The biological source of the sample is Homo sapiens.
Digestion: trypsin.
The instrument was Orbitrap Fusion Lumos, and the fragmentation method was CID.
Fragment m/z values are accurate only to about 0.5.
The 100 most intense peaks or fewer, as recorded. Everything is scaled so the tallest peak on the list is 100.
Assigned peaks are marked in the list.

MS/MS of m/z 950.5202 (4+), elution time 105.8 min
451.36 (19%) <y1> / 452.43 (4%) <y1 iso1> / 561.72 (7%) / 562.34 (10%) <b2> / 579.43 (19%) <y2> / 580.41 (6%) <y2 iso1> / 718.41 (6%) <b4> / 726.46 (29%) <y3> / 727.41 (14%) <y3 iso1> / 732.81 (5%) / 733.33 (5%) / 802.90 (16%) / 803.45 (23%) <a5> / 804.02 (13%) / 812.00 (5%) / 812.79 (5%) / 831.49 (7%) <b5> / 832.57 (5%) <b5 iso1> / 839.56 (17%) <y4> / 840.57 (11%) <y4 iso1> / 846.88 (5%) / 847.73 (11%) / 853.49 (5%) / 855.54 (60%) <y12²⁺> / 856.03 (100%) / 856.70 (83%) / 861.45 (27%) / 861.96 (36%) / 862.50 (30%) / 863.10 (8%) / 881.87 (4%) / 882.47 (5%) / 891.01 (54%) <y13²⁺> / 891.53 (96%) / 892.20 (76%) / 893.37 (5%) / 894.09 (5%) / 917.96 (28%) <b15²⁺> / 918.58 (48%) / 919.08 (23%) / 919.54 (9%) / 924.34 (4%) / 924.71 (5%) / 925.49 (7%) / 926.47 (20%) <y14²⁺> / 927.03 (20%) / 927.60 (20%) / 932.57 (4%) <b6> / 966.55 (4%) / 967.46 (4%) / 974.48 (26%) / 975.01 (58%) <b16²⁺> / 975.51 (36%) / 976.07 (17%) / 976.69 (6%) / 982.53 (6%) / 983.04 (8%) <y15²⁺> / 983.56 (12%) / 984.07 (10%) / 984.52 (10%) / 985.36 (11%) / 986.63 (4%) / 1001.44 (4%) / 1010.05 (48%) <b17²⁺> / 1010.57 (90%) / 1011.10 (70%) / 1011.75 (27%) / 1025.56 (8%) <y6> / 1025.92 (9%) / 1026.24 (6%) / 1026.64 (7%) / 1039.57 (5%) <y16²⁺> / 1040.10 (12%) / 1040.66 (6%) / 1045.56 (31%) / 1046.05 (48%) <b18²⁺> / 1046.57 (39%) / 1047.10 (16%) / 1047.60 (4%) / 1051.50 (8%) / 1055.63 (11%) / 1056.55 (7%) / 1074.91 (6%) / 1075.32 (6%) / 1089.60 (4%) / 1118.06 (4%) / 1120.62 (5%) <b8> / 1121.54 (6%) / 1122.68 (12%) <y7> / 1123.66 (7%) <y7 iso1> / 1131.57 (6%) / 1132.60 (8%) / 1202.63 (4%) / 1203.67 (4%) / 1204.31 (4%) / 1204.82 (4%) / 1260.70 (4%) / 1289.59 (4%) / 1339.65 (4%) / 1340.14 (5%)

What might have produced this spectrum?
(+304.21)-EQGVLTGMNETSAVIIAAPQNFTPSVIFQK(+304.21)
Posterior probability: 99%
Other possibilities: n/a

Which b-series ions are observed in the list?
b2, b4, b5, b6, b8, b15, b16, b17 and b18.

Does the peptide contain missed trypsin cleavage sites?
None present.

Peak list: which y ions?
y1, y2, y3, y4, y6, y7, y12, y13, y14, y15 and y16.